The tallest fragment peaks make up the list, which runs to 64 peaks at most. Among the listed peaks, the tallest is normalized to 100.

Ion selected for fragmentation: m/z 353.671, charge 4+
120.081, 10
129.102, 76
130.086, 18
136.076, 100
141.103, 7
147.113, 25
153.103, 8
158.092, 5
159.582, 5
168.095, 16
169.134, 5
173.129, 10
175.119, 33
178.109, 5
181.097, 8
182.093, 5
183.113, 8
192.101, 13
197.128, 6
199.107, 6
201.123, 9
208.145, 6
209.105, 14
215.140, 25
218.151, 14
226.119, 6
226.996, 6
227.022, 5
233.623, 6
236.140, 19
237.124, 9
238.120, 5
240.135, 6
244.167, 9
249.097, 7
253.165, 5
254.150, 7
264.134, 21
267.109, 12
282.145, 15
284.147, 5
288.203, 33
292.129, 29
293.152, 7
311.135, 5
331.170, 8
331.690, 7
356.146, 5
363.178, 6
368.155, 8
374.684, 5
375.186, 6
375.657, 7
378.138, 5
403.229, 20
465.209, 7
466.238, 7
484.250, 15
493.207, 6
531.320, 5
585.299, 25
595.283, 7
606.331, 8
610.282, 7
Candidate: KN(-17.03)HEEEMKDLR
Confidence in the match: 70%
Measured neutral mass: 1410.655 Da
What each peak is: 158.092 [y1-NH3+], 175.119 [y1+], 182.093 [b3++], 226.119 [b2+], 288.203 [y2+], 311.135 [b5++], 331.690 [y5++], 363.178 [b3+], 375.657 [b6++], 403.229 [y3+], 531.320 [y4+], 610.282 [b10-H2O++]

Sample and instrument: Species of origin: Homo sapiens. Cleavage enzyme: trypsin. Data were collected with HCD fragmentation on Orbitrap Exploris 480.